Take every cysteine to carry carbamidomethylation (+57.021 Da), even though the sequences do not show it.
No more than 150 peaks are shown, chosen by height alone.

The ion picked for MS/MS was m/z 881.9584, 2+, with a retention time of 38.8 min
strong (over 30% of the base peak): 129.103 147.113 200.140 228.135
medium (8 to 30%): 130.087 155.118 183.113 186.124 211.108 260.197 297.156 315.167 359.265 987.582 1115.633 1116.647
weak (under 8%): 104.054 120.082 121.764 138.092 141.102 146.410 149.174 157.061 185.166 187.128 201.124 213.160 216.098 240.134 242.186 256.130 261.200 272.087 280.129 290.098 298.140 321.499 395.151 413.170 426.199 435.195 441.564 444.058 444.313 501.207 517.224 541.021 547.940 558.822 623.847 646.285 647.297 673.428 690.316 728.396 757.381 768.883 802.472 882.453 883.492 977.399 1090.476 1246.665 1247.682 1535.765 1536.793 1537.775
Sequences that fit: {"NLSSDMGAGKENSIVLK": "99%"}
Mods: none
Chemical formula: C73H127N21O27S
Precursor mass error: +5.2 ppm
Share of listed intensity explained: 80%
Bonds covered: 11 of 16
Neutral mass: 1761.902 Da
Stretches of unproven order: N1-L2, S4-D5, G7-A8, G9-K10, N12-S13
Fragment assignments: 147.113 y1, 260.197 y2, 359.265 y3, 673.428 y6, 802.472 y7, 987.582 y9, 1115.633 y11, 1246.665 y12, 623.847 y12++, 1535.765 y15, 228.135 b2, 315.167 b3, 517.224 b5, 1090.476 b11, 646.285 b13++, 129.103 y1-H2O, 130.087 y1-NH3, 242.186 y2-H2O, 211.108 b2-NH3, 297.156 b3-H2O, 298.140 b3-NH3, 200.140 a2, 183.113 int. LS-H2O, 185.166 int. IV-CO, 186.124 int. GK, 201.124 int. LS, 213.160 int. IV, 272.087 int. SSD-H2O, 290.098 int. SSD, 104.054 imm(M), 187.128 int. GK isotope, 261.200 y2 isotope

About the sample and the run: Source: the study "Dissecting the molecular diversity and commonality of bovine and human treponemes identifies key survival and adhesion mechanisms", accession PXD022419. The sample: material: cell pellet. Proteins were subjected to digestion with trypsin. MS/MS acquired on Q Exactive.